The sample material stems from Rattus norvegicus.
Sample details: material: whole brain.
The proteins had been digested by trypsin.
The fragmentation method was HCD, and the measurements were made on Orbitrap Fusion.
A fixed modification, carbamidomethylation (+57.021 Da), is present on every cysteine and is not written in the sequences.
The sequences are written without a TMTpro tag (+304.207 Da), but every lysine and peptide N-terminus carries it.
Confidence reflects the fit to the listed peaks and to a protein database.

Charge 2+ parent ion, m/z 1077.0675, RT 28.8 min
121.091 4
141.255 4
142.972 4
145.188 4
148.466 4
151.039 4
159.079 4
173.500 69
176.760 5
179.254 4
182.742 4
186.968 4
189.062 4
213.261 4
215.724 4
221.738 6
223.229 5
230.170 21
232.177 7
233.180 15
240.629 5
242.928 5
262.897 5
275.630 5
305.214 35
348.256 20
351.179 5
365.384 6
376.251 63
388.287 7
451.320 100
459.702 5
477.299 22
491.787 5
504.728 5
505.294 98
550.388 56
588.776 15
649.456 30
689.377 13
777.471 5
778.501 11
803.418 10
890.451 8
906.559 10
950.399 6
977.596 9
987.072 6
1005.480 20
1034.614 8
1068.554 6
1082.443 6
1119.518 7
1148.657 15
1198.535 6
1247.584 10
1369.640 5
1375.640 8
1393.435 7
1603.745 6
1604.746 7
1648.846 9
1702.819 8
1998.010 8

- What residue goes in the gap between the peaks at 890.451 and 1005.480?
  The spacing comes out at 115.029. That corresponds to aspartate (D), residue mass 115.027.

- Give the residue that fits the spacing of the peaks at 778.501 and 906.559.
  The interval measures 128.058 and matches glutamine (Q), residue mass 128.059.

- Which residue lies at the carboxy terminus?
  Lysine, symbol K.

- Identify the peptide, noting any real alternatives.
    AEPSGGSDNGAQEVVK (0.99)

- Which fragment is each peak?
  y1+ (451.320), y2+ (550.388), y3+ (649.456), y4+ (778.501), y5+ (906.559), y6+ (977.596), y7+ (1034.614), y8+ (1148.657), y14+ (1648.846), b1+ (376.251), b2+ (505.294), b4+ (689.377), b6+ (803.418), b7+ (890.451), b8+ (1005.480), b9+ (1119.518), b11+ (1247.584), b12+ (1375.640), b14+ (1603.745), b15+ (1702.819), a1+ (348.256), a2+ (477.299), parent-NH3++ (1068.554), cleaved tag (305.214), b14+ isotope (1604.746)

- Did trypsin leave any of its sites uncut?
  No site was missed.

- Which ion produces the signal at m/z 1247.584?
  The ion at m/z 1247.584 is b11+, corresponding to the first 11 residues (AEPSGGSDNGA), charge 1+.

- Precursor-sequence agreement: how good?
  m/z (calc) = 1077.0701; error = -2.4 ppm.